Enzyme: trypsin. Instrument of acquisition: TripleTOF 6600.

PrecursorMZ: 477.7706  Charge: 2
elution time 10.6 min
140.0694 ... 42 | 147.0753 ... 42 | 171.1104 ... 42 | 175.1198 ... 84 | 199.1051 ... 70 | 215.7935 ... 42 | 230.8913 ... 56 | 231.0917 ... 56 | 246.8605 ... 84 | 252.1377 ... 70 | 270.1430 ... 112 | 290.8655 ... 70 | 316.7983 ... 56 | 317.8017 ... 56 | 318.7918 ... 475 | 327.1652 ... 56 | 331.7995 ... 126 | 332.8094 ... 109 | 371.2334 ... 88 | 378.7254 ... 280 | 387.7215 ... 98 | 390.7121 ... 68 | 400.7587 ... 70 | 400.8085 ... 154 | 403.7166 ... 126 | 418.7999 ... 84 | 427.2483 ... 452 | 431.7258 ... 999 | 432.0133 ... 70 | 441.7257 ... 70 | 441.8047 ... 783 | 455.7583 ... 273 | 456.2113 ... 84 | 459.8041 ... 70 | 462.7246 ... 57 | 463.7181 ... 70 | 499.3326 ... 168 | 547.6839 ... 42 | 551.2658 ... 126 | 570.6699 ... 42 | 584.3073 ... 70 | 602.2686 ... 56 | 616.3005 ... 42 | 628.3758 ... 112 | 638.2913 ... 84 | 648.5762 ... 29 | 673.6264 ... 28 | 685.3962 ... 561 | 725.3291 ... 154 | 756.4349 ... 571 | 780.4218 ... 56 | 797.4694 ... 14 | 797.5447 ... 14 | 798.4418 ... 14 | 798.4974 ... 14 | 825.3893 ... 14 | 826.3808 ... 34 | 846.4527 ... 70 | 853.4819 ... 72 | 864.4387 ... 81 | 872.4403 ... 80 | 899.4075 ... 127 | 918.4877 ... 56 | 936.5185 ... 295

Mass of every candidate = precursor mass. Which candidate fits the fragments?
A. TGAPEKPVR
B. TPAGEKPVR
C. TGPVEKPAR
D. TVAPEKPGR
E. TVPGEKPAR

B; TPAGEKPVR.

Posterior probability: 0.99
Ions assigned: 756.4349 is y7; 685.3962 is y6; 427.2483 is y8++; 378.7254 is y7++; 499.3326 is y4; 270.1430 is b3; 628.3758 is y5; 371.2334 is y3; 175.1198 is y1; 456.2113 is b5; 853.4819 is y8; 199.1051 is b2; 252.1377 is b3-H2O; 584.3073 is b6; 390.7121 is b8++; 780.4218 is b8; 327.1652 is b4; 171.1104 is a2